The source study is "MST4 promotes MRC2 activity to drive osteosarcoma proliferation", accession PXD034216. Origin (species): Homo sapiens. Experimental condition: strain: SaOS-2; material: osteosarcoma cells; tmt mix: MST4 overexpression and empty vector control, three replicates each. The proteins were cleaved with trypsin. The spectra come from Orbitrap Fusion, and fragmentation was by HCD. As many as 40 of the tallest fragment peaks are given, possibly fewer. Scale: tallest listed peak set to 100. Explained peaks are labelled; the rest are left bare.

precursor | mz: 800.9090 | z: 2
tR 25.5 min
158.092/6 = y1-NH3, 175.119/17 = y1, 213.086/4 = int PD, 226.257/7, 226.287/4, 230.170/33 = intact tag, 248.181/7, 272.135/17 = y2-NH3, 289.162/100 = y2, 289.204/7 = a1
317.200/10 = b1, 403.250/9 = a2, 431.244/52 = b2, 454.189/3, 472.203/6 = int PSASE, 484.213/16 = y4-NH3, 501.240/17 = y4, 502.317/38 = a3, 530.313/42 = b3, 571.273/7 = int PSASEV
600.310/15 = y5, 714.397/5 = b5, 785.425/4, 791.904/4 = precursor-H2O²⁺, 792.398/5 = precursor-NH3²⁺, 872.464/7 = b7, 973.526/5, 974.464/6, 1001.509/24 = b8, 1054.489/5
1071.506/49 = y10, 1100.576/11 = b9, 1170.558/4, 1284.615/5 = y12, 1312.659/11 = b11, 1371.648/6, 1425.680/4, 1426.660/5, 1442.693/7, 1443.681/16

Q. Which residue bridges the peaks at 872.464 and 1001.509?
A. The distance between the peaks is 129.045, which fits the residue mass of glutamate (E), 129.043.

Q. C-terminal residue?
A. It is arginine (R).

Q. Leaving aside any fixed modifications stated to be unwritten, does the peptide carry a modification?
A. Yes, it bears a TMT 6/10/11-plex tag on the N-terminus.

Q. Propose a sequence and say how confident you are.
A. [TMT6plex]-SNVPSASEVPDNR
Match confidence: 99%
Runners-up: none